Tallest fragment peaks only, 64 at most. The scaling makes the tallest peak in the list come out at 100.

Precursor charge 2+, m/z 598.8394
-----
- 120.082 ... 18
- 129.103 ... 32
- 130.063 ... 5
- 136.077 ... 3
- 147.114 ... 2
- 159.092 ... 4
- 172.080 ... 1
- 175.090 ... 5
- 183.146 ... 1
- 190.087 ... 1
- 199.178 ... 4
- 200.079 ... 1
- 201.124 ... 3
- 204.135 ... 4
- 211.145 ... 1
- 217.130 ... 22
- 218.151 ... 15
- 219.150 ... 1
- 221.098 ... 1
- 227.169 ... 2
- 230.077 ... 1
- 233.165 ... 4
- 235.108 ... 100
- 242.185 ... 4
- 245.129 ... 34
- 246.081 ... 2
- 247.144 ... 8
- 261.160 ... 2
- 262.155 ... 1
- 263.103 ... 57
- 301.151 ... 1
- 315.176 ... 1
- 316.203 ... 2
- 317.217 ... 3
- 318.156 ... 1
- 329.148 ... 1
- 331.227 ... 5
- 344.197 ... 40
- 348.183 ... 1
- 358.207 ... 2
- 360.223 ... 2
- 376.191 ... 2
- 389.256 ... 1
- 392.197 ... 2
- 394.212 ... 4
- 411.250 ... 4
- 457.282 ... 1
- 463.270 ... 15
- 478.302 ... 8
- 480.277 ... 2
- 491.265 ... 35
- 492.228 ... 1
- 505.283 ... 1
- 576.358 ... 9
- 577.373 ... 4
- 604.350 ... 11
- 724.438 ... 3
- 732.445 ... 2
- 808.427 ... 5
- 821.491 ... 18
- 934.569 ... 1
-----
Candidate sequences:
#1 DFIPFVFIKA [possible]
#2 DFLPFVFIKA [possible]
The I/L forms fit the peaks equally well.
Neutral mass: 1195.664 Da
Matched peaks for the first candidate:
  235.11 a2
  263.10 b2
  344.20 int(PFV)
  491.27 int(PFVF)
  245.13 int(PF)
  821.49 y7
  120.08 immonium F
  218.15 y2
  604.35 int(PFVFI)
  247.14 int(FV)
  478.30 y4
  577.37 y5
  242.19 int(IK)
  411.25 y7++
  233.17 int(FI-CO)
  394.21 int(FVF)
  201.12 y2-NH3
  724.44 y6
  261.16 int(FI)
  376.19 b3
  732.45 int(PFVFIK)
  457.28 int(IPFV)
  934.57 y8
  389.26 int(FIK)
  219.15 int(FV-CO)
  505.28 int(FIPF)
  211.15 int(IP)

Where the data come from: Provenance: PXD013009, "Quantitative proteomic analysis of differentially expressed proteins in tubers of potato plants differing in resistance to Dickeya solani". Sample source (organism): Solanum tuberosum. The sample was digested using trypsin. Measured on Q Exactive.